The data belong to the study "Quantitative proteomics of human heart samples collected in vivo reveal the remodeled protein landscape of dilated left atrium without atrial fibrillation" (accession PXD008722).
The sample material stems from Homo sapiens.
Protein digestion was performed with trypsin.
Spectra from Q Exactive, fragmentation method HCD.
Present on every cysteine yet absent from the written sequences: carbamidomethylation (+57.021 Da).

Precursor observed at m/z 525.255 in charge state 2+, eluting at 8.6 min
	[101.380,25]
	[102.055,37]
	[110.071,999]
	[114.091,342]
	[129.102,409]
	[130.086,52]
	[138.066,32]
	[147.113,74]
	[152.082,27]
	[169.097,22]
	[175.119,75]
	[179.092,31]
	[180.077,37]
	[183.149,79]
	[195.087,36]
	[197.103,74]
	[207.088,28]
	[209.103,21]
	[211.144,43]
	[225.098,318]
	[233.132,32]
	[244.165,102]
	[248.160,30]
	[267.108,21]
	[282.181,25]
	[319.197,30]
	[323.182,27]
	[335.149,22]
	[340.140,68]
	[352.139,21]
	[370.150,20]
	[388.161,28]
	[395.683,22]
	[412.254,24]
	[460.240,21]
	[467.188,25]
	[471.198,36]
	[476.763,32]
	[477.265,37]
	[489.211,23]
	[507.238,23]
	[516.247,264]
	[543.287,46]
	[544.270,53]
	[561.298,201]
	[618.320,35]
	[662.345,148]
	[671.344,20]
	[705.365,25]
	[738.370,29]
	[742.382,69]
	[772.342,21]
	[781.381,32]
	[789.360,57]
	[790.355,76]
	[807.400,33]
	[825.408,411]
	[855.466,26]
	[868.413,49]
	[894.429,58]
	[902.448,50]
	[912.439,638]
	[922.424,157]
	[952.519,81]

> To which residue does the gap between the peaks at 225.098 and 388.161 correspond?
The observed gap, 163.063, agrees with the residue mass of tyrosine (Y), 163.063.

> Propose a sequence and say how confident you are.
HSYTPTTSR - 99%

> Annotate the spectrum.
- H immonium, 110.071
- y1, 175.119
- a2, 197.103
- b2-H2O, 207.088
- b2, 225.098
- b6-H2O^2, 335.149
- b3-H2O, 370.150
- b3, 388.161
- b4-H2O, 471.198
- b4, 489.211
- prec-H2O^2, 516.247
- y5-H2O, 543.287
- y5-NH3, 544.270
- y5, 561.298
- y6, 662.345
- y7-H2O, 807.400
- y7, 825.408
- y8-H2O, 894.429
- y8, 912.439

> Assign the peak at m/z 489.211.
m/z 489.211 represents b4, namely the first 4 residues (HSYT), charge 1+.

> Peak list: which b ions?
b2, b3 and b4.

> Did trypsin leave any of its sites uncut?
None.

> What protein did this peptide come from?
Actin-binding LIM protein 1 (ABLIM1, O14639), residues 464 to 472.